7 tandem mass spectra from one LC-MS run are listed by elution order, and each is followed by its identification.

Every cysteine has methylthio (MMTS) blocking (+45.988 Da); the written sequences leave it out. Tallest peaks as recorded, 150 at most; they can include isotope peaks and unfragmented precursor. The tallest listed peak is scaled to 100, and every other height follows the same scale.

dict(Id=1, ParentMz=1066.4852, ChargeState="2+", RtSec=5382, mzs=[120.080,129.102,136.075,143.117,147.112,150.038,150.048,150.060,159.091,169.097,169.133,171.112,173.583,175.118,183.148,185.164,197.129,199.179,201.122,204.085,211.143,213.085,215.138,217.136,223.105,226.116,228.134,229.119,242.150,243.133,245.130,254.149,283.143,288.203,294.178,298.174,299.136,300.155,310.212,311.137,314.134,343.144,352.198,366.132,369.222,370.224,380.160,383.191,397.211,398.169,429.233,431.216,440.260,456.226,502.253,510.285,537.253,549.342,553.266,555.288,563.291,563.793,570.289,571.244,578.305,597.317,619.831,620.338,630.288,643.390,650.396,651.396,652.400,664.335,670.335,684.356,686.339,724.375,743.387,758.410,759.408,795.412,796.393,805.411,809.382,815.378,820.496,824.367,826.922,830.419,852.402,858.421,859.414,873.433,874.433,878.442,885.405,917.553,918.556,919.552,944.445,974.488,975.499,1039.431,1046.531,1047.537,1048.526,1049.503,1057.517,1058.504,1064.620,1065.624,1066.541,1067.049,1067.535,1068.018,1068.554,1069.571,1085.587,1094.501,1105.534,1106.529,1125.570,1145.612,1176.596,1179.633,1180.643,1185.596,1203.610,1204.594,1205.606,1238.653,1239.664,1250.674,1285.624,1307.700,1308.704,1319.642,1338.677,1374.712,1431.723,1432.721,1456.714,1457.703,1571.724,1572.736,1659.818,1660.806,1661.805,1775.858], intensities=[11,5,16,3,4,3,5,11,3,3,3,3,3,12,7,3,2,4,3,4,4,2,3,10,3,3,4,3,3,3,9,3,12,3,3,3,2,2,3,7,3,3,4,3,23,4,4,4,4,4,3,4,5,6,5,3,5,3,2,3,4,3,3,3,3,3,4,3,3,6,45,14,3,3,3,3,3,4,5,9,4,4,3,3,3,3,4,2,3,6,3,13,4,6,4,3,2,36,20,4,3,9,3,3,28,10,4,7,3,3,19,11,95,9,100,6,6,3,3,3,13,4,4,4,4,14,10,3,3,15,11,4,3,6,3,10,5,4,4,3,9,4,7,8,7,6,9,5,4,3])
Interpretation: YFSYDCGADFPGIPLAPPR
Est. probability: 0.99
Ion assignments:
  120.08 Imm-F
  136.08 Imm-Y
  175.12 y1+
  283.14 a2+
  311.14 b2+
  352.20 y3-NH3+
  369.22 y3+
  370.22 y3+ isotope
  380.16 b3-H2O+
  398.17 b3+
  440.26 y4+
  650.40 y6+
  651.40 y6+ isotope
  652.40 y6+ 2nd isotope
  820.50 y8+
  917.55 y9+
  918.56 y9+ isotope
  919.55 y9+ 2nd isotope
  1064.62 y10+
  1065.62 y10+ isotope
  1179.63 y11+
  1180.64 y11+ isotope
  1250.67 y12+
  1307.70 y13+
  1308.70 y13+ isotope
  1456.71 y14+
  1571.72 y15+
  1572.74 y15+ isotope
Apparently also in the isolation window: GHHVAQLDPLGILDADLDSSVPADIISSTDK [z=3] - y1+ 147.11, b5+ 502.25, b7+ 743.39, b8+ 858.42, y8+ 878.44, y10+ 1046.53, b10+ 1068.55, b11+ 1125.57, b12+ 1238.65

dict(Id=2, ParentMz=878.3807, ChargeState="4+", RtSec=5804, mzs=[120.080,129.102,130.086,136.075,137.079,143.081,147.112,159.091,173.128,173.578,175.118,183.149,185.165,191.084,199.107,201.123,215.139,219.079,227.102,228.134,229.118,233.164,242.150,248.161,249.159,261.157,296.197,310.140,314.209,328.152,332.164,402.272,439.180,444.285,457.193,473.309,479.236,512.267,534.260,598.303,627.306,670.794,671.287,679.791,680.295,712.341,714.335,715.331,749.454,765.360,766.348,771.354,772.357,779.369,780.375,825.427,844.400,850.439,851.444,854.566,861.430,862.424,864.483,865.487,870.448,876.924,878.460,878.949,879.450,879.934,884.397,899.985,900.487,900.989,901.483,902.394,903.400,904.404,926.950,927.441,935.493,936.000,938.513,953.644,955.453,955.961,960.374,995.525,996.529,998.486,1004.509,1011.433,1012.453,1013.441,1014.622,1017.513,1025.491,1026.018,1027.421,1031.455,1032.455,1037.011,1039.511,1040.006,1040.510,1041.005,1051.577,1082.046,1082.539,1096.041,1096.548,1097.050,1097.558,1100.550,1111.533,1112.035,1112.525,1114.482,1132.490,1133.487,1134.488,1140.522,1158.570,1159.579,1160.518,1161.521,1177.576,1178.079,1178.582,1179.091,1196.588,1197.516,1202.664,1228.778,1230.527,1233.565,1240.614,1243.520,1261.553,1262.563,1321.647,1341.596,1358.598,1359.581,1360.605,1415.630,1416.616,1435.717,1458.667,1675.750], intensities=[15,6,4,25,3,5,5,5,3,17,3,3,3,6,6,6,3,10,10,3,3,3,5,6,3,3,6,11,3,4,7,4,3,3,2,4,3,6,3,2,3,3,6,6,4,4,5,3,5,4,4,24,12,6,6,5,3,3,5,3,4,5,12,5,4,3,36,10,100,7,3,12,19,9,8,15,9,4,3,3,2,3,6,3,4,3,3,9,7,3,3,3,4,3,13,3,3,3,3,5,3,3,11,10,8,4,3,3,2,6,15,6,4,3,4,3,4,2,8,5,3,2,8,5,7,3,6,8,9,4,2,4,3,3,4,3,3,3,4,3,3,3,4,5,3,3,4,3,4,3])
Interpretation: SMLFMQWGQIVDHDMDFAPETEMGSDTYTK
Est. probability: 0.90
Ion assignments:
  120.08 Imm-F
  129.10 y1-H2O+
  130.09 y1-NH3+
  136.08 Imm-Y
  137.08 Imm-Y isotope
  147.11 y1+
  159.09 Imm-W
  191.08 a2+
  219.08 b2+
  248.16 y2+
  310.14 int PET-H2O
  328.15 int PET
  332.16 b3+
  457.19 int PETE
  479.24 b4+
  512.27 y4+
  627.31 y5+
  670.79 y12-H2O++
  671.29 y12-NH3++
  679.79 y12++
  680.30 y12++ isotope
  714.34 y6+
  771.35 y7+
  772.36 y7+ isotope
  884.40 y8-H2O+
  902.39 y8+
  903.40 y8+ isotope
  904.40 y8+ 2nd isotope
  960.37 y17-H2O++
  1011.43 y26+++
  1013.44 y9-H2O+
  1031.46 y9+
  1032.46 y9+ isotope
  1114.48 y10-H2O+
  1132.49 y10+
  1133.49 y10+ isotope
  1134.49 y10+ 2nd isotope
  1243.52 y11-H2O+
  1261.55 y11+
  1262.56 y11+ isotope
  1321.65 b11+
  1358.60 y12+

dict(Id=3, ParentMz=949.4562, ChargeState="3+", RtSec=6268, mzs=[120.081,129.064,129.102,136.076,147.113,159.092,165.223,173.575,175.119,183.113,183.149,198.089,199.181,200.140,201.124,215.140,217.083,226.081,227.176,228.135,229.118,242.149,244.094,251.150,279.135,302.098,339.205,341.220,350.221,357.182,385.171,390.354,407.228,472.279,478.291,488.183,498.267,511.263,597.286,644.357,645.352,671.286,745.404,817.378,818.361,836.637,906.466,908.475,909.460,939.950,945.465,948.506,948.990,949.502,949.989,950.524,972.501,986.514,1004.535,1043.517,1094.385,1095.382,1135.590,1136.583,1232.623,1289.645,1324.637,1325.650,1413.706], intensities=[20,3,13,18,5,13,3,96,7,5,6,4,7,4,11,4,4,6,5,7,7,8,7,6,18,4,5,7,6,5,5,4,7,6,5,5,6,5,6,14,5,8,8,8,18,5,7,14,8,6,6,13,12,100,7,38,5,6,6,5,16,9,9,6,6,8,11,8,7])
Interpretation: ENIPLQFSEDCLYLNIYTPADLTK
Est. probability: 0.90
Ion assignments:
  120.08 Imm-F
  129.10 y1-H2O+
  136.08 Imm-Y
  147.11 y1+
  226.08 b2-H2O+
  244.09 b2+
  339.21 int PLQ
  341.22 int LNI
  357.18 b3+
  385.17 int TPAD
  644.36 y6+
  745.40 y7+
  908.48 y8+
  1004.54 y9-NH3+
  1135.59 y10+
  1136.58 y10+ isotope

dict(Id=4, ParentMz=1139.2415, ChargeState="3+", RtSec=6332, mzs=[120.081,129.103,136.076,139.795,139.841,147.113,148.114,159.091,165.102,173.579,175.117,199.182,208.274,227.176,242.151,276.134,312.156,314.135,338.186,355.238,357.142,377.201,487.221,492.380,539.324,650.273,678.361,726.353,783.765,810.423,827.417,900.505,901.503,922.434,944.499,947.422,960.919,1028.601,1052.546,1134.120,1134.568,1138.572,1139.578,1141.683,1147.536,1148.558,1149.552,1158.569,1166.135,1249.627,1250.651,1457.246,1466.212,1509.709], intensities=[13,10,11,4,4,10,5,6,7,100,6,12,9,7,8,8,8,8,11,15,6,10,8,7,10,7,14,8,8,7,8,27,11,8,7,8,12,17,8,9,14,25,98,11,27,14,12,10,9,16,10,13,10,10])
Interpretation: ILQMEEEYIHQLCEDIIQLKPDVVITEK
Est. probability: 0.90
Ion assignments:
  129.10 y1-H2O+
  136.08 Imm-Y
  147.11 y1+
  199.18 a2+
  227.18 b2+
  312.16 int PDV
  355.24 b3+
  377.20 y3+
  726.35 b6-H2O+
  900.51 y8+
  901.50 y8+ isotope
  960.92 b15++
  1028.60 y9+
  1141.68 y10+

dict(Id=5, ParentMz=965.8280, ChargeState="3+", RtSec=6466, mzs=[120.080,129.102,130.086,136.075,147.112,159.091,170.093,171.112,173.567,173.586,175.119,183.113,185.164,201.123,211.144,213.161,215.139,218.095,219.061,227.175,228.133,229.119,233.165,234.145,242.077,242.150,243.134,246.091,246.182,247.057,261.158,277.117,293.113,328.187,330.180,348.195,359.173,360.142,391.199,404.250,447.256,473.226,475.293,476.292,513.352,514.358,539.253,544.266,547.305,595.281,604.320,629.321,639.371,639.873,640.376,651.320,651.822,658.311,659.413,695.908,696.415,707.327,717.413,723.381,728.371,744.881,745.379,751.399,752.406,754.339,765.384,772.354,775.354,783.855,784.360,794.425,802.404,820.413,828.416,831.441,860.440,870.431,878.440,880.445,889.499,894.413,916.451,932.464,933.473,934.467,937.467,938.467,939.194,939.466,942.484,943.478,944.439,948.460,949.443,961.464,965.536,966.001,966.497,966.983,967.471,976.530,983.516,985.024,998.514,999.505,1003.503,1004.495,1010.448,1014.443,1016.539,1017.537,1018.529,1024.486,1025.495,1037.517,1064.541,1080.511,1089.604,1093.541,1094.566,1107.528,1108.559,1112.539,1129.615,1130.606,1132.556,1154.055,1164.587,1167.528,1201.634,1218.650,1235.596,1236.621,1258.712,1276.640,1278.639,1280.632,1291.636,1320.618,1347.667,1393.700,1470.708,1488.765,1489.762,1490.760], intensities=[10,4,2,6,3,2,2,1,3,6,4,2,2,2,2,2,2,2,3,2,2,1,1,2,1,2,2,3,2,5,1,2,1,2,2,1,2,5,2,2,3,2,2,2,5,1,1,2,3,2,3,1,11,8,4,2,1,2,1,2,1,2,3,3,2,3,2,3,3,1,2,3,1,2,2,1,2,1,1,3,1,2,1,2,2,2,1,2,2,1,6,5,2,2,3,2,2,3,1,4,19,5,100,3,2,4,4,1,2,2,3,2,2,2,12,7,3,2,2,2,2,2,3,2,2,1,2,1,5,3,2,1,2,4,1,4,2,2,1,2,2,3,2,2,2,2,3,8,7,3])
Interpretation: GLYGINEDVFLSVPCILGQNGISDVVK
Est. probability: 0.90
Ion assignments:
  120.08 Imm-F
  129.10 y1-H2O+
  130.09 y1-NH3+
  136.08 Imm-Y
  147.11 y1+
  171.11 b2+
  246.18 y2+
  360.14 int PCI
  391.20 b4+
  473.23 int PCIL
  547.31 y5+
  717.41 y7+
  744.88 y14++
  745.38 y14++ isotope
  794.43 y15++
  831.44 y8+
  933.47 a9+
  942.48 y9-NH3+
  944.44 b9-NH3+
  961.46 b9+
  998.51 y10-H2O+
  999.51 y10-NH3+
  1016.54 y10+
  1017.54 y10+ isotope
  1129.62 y11+
  1291.64 b12-NH3+
  1488.77 y14+
  1489.76 y14+ isotope
  1490.76 y14+ 2nd isotope

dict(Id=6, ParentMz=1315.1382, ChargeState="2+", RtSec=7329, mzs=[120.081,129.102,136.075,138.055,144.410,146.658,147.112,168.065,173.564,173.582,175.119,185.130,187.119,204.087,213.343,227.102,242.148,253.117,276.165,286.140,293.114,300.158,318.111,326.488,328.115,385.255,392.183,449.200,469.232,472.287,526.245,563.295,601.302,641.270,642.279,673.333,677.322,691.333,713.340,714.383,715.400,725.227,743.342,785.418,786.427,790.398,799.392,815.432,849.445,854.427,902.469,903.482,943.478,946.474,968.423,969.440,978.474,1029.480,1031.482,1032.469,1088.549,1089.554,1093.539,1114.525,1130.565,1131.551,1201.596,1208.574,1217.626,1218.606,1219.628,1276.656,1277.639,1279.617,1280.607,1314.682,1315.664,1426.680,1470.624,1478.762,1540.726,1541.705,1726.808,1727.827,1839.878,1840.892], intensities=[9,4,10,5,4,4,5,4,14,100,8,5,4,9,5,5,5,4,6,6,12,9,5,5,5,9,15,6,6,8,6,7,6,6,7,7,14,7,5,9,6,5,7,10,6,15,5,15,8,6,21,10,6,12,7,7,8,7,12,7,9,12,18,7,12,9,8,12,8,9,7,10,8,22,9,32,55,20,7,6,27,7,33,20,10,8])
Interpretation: EYVVGELIWNFADFMTNQSPLR
Est. probability: 0.99
Ion assignments:
  120.08 Imm-F
  136.08 Imm-Y
  175.12 y1+
  286.14 int VGE
  293.11 b2+
  300.16 int GEL
  385.26 y3+
  392.18 b3+
  472.29 y4+
  677.32 b6+
  714.38 y6+
  790.40 b7+
  815.43 y7+
  946.47 y8+
  1089.55 b9+
  1093.54 y9+
  1208.57 y10+
  1279.62 y11+
  1426.68 y12+
  1540.73 y13+
  1726.81 y14+
  1727.83 y14+ isotope
  1839.88 y15+
  1840.89 y15+ isotope

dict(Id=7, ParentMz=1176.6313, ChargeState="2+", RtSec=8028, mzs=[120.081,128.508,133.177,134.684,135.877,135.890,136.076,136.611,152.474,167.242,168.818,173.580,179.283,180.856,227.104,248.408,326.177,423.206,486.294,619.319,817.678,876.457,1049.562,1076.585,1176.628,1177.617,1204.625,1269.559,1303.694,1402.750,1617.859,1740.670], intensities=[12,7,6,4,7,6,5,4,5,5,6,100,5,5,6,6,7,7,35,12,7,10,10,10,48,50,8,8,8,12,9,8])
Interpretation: GFFATLVDVVVQSLGDAFPELK
Est. probability: 0.90
Ion assignments:
  120.08 Imm-F
  423.21 b4+
  486.29 y4+
  619.32 b6-H2O+
  876.46 y8+
  1049.56 b10+
  1076.59 y10+
  1176.63 precursor++
  1204.63 y11+
  1303.69 y12+
  1402.75 y13+

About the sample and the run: Species: Mus musculus. Sample conditions: material: lacrimal gland; strain: NOR/LtJ (NOD-derived); health: Sjögren's disease model (dry eye); time: 38 weeks of age; extract: urea lysate, S-Trap tryptic digest. Protease used: trypsin. Fragmentation: HCD; instrument: Orbitrap Fusion ETD.